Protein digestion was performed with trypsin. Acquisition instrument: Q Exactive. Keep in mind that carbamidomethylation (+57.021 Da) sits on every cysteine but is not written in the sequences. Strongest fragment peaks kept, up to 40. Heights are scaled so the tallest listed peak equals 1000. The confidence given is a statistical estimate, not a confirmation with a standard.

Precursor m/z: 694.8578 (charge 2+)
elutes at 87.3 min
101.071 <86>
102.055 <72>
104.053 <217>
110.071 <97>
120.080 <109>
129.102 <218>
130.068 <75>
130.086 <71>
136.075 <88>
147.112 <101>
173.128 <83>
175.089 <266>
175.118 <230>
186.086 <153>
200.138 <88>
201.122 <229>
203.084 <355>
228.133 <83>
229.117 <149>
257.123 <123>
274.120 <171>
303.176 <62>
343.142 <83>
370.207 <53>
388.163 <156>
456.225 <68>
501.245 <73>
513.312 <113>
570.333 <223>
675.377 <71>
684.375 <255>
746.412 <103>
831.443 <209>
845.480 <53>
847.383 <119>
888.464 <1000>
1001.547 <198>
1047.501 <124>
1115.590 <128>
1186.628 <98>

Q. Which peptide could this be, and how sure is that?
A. MAANLGFNGPLQR
Chance of being right: 0.99

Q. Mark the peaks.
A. 101.071 immonium Q; 104.053 immonium M; 120.080 immonium F; 175.089 a2+; 175.118 y1+; 186.086 int. AN; 200.138 int. NL-CO; 203.084 b2+; 228.133 int. NL; 257.123 int. AAN; 274.120 b3+; 303.176 y2+; 370.207 int. AANL; 388.163 b4+; 501.245 b5+; 513.312 y4+; 570.333 y5+; 684.375 y6+; 831.443 y7+; 888.464 y8+; 1001.547 y9+; 1115.590 y10+; 1186.628 y11+

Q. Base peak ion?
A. Peak m/z 888.464 -> y8+: the last 8 residues (GFNGPLQR), charge 1+.